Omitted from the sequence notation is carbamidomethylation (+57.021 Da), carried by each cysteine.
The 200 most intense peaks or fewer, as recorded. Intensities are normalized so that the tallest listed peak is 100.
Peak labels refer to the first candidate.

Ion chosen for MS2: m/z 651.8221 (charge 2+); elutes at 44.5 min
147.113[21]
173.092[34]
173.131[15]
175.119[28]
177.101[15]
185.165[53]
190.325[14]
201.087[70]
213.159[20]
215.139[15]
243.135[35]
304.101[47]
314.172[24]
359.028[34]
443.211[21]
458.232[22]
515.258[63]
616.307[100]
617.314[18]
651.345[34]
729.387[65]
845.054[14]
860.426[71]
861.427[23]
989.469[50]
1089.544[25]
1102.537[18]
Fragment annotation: y1 = 175.119, y4 = 458.232, y5 = 515.258, y6 = 616.307, y7 = 729.387, y8 = 860.426, y9 = 989.469, y10 = 1102.537, b2 = 201.087, b3 = 314.172, b4 = 443.211, a2 = 173.092, internal IT = 215.139, internal EL = 243.135, y6 isotope = 617.314, y8 isotope = 861.427
Best hit: AELEMITGGPER
Posterior probability: 99%
Next best: -
Intensity explained: 69% | Bonds covered: 8 of 11 | Protein: von Willebrand factor A domain-containing protein 2 (VWA2, A0AAA9SUQ2) | Organism: Bos taurus | Measured neutral mass: 1301.630 Da

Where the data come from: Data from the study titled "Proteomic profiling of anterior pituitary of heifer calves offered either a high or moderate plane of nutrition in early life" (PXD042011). The biological material was derived from Bos taurus. Experimental condition: material: anterior pituitary; time: 21 weeks of age. Proteins were proteolysed with trypsin. Acquisition: HCD on Q Exactive HF.